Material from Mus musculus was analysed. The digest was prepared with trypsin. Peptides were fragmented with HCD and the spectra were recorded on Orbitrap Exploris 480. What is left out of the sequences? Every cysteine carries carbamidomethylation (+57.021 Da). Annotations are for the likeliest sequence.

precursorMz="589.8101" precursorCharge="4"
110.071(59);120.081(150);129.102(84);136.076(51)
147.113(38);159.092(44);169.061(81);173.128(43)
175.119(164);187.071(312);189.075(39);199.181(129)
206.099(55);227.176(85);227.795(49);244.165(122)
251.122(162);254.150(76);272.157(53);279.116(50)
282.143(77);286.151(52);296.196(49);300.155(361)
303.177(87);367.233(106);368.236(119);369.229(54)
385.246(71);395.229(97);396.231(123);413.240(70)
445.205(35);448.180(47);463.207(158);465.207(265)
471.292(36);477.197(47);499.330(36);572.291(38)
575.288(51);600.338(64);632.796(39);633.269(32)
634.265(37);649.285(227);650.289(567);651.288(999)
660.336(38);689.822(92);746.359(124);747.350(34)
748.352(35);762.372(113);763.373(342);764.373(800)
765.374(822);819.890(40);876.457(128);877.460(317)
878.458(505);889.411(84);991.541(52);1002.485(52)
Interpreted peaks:
ion	m/z
y1+ +K	147.113
y2+ +P	244.165
y5+ +VGA	471.292
y6+ +E	600.338
b4+	463.207
y1-H2O+	129.102
immonium F	120.081
Top candidate: MPSFGVSAPGKPSLEASLEVGAPK (prob. 60%)
Measured neutral mass: 2355.211 Da